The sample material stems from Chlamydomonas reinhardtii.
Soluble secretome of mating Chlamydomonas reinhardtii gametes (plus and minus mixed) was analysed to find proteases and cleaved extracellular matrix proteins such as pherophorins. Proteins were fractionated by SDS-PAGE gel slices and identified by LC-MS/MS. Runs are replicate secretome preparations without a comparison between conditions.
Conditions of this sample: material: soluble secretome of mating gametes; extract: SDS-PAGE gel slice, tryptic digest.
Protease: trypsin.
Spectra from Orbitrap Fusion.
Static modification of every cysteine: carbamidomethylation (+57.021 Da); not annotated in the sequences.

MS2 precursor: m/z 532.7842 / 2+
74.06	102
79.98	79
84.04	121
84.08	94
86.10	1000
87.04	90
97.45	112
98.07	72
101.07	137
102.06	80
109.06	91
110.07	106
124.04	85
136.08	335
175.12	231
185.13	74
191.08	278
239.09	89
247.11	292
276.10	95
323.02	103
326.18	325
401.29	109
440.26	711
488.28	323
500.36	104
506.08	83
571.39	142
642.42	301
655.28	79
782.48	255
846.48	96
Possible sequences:
* M(ox)AGM(ox)AAVLLR: 99%
Mods: oxidation on M1 and oxidation on M4
Backbone bonds with an ion: 7 of 9
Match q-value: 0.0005
Neutral mass: 1063.554 Da
Order taken from the database: M1-A2
Annotation: immonium L/I = 86.10 | y6 = 642.42 | a2 = 191.08 | y1 = 175.12 | y5 = 571.39 | y3 = 401.29 | y4 = 500.36 | y8 = 846.48 | b3 = 276.10